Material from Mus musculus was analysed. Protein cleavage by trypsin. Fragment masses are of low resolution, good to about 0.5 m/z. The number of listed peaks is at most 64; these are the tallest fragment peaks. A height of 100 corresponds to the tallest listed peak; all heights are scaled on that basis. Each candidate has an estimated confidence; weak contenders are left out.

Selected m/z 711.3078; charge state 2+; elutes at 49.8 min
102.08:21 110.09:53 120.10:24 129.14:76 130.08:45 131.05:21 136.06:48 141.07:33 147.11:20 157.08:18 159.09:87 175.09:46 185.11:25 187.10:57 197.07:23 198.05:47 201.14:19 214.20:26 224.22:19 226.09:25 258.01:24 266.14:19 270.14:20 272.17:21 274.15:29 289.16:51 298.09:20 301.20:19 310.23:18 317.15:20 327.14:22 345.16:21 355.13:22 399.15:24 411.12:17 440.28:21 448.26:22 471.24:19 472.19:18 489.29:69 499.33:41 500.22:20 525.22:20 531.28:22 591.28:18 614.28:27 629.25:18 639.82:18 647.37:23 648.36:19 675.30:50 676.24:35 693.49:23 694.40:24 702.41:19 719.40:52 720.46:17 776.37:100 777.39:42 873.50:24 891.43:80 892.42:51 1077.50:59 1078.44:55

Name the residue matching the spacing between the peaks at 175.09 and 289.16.
The match is asparagine (N): gap 114.07, residue mass 114.04.

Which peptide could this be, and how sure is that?
ASGEWDTWAENR [99%]

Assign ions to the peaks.
175.09 = y_1; 289.16 = y_2; 489.29 = y_4; 675.30 = y_5; 776.37 = y_6; 891.43 = y_7; 1077.50 = y_8; 345.16 = b_4; 531.28 = b_5; 157.08 = y_1-H2O; 272.17 = y_2-NH3; 471.24 = y_4-H2O; 141.07 = b_2-H2O; 198.05 = b_3-H2O; 327.14 = b_4-H2O; 317.15 = a_4; 702.41 = prec-H2O²⁺; 777.39 = y_6 M+1; 892.42 = y_7 M+1

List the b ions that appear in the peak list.
b4 and b5.

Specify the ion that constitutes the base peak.
For m/z 776.37, the assignment is y_6: the last 6 residues (TWAENR), charge 1+.

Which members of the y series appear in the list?
y1, y2, y4, y5, y6, y7 and y8.

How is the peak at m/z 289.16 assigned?
The m/z 289.16 peak is y_2, meaning the last 2 residues (NR), charge 1+.